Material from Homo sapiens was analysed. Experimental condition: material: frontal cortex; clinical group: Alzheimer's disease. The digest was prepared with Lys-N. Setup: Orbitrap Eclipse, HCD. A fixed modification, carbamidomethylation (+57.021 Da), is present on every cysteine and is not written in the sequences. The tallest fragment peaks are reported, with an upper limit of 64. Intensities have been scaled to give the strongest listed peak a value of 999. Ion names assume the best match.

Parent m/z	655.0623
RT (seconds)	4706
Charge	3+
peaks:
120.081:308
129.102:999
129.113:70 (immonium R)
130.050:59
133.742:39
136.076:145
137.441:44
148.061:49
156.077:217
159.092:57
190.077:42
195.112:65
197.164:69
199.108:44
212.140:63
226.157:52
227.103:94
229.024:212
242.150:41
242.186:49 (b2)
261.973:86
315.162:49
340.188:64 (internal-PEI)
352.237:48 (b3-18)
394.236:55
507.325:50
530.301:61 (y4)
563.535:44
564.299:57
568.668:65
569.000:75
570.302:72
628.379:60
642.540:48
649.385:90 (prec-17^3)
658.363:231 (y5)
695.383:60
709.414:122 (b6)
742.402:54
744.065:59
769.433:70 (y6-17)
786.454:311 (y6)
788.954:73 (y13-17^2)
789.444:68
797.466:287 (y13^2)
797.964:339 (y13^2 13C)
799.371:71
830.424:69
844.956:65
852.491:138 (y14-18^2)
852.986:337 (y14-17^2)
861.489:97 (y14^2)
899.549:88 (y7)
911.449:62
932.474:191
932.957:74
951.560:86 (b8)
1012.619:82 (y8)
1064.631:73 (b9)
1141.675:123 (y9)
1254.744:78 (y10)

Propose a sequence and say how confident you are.
KIQPEILELIKQQRLN
Certainty: 99%
Alternatives: none

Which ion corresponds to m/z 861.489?
At m/z 861.489 the ion is y14^2, which denotes the last 14 residues (QPEILELIKQQRLN), charge 2+.

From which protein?
Engulfment and cell motility protein 1 (ELMO1, Q92556), residues 539 to 554; the same sequence is also encoded elsewhere (other genes: 1).